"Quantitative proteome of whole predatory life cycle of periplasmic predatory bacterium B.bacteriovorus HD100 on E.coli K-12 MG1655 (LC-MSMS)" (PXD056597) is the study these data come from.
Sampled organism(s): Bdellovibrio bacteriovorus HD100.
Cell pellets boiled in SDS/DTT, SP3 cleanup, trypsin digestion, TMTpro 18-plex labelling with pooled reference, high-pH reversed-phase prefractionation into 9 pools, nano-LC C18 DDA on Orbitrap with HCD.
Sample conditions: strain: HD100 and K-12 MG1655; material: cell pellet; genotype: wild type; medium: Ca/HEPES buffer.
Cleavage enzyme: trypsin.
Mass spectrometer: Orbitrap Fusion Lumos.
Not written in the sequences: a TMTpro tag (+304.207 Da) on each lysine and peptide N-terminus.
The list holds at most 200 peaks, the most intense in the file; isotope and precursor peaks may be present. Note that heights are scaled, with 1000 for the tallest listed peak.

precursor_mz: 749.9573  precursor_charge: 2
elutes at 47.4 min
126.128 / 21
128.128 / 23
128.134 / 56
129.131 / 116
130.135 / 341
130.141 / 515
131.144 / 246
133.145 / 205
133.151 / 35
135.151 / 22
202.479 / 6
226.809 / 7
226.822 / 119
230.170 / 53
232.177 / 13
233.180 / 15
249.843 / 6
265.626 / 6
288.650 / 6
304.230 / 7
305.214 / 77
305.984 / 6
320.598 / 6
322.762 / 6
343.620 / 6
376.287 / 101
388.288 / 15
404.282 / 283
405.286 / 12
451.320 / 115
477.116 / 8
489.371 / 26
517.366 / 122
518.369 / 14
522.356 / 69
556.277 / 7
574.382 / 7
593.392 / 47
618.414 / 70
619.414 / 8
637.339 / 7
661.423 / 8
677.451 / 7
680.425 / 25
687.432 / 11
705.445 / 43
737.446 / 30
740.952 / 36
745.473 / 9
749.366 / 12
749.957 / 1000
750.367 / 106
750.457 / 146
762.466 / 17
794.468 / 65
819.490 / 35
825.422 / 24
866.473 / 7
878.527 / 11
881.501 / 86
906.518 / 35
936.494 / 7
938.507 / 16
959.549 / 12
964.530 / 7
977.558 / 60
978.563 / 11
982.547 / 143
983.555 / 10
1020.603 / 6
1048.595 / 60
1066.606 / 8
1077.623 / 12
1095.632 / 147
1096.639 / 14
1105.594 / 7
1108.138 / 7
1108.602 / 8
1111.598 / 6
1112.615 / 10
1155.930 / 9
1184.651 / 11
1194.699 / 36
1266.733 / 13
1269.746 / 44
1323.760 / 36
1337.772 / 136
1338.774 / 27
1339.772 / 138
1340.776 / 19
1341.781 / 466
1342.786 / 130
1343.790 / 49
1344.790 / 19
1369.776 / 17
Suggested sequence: VITSGGSAAK (prob. 99%)
Elemental formula: C53[13C]14H117N13[15N]4O20 | Precursor mass error: -0.8 ppm | Matched intensity: 73% | Bonds covered: 9 of 9 | From protein: THIF family protein (Bd2354, Q6MKN4) | Location: 151-160 | Precursor neutral mass: 1497.900 Da
Assignments:
m/z 451.320: y1
m/z 522.356: y2
m/z 593.392: y3
m/z 680.425: y4
m/z 737.446: y5
m/z 794.468: y6
m/z 881.501: y7
m/z 982.547: y8
m/z 1095.632: y9
m/z 404.282: b1
m/z 517.366: b2
m/z 618.414: b3
m/z 705.445: b4
m/z 762.466: b5
m/z 819.490: b6
m/z 906.518: b7
m/z 977.558: b8
m/z 1048.595: b9
m/z 964.530: y8-H2O
m/z 1077.623: y9-H2O
m/z 687.432: b4-H2O
m/z 959.549: b8-H2O
m/z 376.287: a1
m/z 489.371: a2
m/z 677.451: a4
m/z 878.527: a7
m/z 1020.603: a9
m/z 740.952: p-H2O 2+
m/z 749.957: p 2+
m/z 305.214: whole tag
m/z 126.128: reporter
m/z 128.128: reporter
m/z 128.134: reporter
m/z 129.131: reporter
m/z 130.135: reporter
m/z 130.141: reporter
m/z 131.144: reporter
m/z 133.145: reporter
m/z 133.151: reporter
m/z 135.151: reporter
m/z 405.286: b1 iso1
m/z 518.369: b2 iso1
m/z 619.414: b3 iso1
m/z 750.457: p 2+ iso1
m/z 978.563: b8 iso1
m/z 983.555: y8 iso1
m/z 1096.639: y9 iso1